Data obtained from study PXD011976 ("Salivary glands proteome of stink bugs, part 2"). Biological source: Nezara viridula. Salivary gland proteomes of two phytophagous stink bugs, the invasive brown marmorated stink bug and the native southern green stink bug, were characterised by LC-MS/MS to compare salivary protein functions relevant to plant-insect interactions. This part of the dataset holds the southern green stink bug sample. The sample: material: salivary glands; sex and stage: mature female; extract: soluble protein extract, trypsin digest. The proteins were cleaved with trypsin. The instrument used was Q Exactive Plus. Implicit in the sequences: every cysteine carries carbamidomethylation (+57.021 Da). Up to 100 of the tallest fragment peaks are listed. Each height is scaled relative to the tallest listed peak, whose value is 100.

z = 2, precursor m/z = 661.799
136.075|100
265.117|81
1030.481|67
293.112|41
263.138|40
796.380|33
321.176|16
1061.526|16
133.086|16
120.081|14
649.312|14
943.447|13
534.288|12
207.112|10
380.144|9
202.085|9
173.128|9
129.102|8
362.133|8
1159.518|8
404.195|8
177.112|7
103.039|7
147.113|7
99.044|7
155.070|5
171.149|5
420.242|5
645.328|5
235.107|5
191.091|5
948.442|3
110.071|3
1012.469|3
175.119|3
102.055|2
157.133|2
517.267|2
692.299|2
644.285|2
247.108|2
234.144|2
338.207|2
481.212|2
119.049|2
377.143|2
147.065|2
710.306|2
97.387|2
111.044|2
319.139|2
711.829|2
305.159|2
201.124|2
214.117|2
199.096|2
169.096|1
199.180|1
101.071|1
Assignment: YESFFDNVSSK (99%)
PTMs: none; Chemical formula: C60H83N13O21; Explained intensity: 71%; Backbone bonds with an ion: 10 of 10; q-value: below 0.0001; Source protein: Golgin subfamily A conserved domain-containing protein (NEZAVI_LOCUS103, A0A9P0E6T8); Observed mass: 1321.583 Da; Stretches of unproven order: none
Fragment assignments:
imm(Y)	136.075
a(2)+	265.117
y(9)+	1030.481
b(2)+	293.112
y(7)+	796.380
y(3)+	321.176
imm(F)	120.081
y(6)+	649.312
y(8)+	943.447
y(5)+	534.288
SF-CO internal	207.112
b(3)+	380.144
y(1)-H2O+	129.102
b(3)-H2O+	362.133
y(10)+	1159.518
y(1)+	147.113
y(4)+	420.242
SF internal	235.107
y(9)-H2O+	1012.469
imm(E)	102.055
y(2)+	234.144
FDN internal	377.143
NV internal	214.117